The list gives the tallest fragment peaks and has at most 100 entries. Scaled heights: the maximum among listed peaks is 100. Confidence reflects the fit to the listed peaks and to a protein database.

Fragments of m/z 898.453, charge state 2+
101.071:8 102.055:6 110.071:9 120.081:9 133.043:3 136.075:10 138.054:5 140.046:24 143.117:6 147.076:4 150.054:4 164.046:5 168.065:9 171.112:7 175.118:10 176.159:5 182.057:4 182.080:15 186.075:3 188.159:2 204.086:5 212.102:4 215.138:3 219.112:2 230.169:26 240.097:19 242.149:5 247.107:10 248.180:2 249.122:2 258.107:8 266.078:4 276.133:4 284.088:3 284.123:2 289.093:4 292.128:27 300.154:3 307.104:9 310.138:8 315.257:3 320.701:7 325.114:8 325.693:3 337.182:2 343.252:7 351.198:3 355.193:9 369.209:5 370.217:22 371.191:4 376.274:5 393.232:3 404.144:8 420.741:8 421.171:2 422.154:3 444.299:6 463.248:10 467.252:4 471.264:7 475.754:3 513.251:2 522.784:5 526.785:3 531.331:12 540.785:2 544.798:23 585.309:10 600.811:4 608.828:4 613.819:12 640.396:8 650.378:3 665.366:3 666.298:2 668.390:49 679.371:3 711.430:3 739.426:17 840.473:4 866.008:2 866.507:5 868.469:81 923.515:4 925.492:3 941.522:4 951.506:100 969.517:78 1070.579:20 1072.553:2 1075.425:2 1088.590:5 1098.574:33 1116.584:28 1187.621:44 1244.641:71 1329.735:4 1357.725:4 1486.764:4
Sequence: (tmt)-LTSHAETFAGLEQY - very strong
Modifications: a TMT 6/10/11-plex tag on the N-terminus; Cleavages seen: 13 of 13; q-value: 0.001; Organism: Nematostella vectensis; Observed mass: 1794.891 Da; Cleavage: one end was not made by the enzyme
Peak identities: y1 = 182.080, y2 = 310.138, b1 = 343.252, b2 = 444.299, b3 = 531.331, b4 = 668.390, b5 = 739.426, b6 = 868.469, b7 = 969.517, b8 = 1116.584, b9 = 1187.621, b10 = 1244.641, b11 = 1357.725, b11^2+ = 679.371, b12 = 1486.764, y2-18 = 292.128, y3-18 = 421.171, y3-17 = 422.154, b4-18 = 650.378, b7-18 = 951.506, b8-18 = 1098.574, b9-18^2+ = 585.309, b10-18^2+ = 613.819, a1 = 315.257, a4 = 640.396, a5 = 711.430, a6 = 840.473, a7 = 941.522, a8 = 1088.590, a11 = 1329.735, int(GL-28) = 143.117, int(GL) = 171.112, int(FA) = 219.112, int(EQ-18) = 240.097, int(AGL) = 242.149, int(TF) = 249.122, int(EQ) = 258.107, int(FAG) = 276.133, int(GLE) = 300.154, int(LEQ) = 371.191, Q immonium = 101.071, E immonium = 102.055, H immonium = 110.071, F immonium = 120.081, Y immonium = 136.075, whole tag = 230.169

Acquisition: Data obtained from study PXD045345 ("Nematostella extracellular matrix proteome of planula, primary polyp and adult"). Sample source (organism): Nematostella vectensis. For digestion, trypsin was used. The measurements were made on Q Exactive.